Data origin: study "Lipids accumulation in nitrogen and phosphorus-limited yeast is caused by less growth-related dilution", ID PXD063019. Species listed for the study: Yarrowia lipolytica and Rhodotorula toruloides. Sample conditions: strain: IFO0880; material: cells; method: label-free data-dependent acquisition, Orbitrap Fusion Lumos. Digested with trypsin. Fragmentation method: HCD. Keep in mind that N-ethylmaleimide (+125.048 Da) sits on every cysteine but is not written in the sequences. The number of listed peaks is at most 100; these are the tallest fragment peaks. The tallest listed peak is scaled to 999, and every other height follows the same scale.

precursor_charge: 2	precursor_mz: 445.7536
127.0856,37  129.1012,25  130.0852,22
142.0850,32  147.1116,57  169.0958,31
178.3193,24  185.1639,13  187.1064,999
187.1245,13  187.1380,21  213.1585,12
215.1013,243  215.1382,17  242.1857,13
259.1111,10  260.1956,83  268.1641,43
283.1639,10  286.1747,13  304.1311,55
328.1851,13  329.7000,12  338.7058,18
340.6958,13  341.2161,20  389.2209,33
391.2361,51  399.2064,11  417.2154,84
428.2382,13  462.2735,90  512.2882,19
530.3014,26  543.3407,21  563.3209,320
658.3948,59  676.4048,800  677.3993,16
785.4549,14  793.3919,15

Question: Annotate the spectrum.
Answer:
m/z 129.1012: y1-H2O
m/z 130.0852: y1-NH3
m/z 147.1116: y1
m/z 185.1639: internal VL-CO
m/z 187.1064: a2
m/z 213.1585: internal VL
m/z 215.1013: b2
m/z 215.1382: internal LT
m/z 242.1857: y2-H2O
m/z 260.1956: y2
m/z 268.1641: internal LTA-H2O
m/z 286.1747: internal LTA
m/z 304.1311: internal TAM
m/z 328.1851: b3
m/z 329.7000: y6-H2O++
m/z 338.7058: y6++
m/z 391.2361: y3
m/z 417.2154: internal LTAM
m/z 462.2735: y4
m/z 563.3209: y5
m/z 658.3948: y6-H2O
m/z 676.4048: y6

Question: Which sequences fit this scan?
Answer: DVLTAMIK
Chance of being right: 0.99
Competing matches: none in contention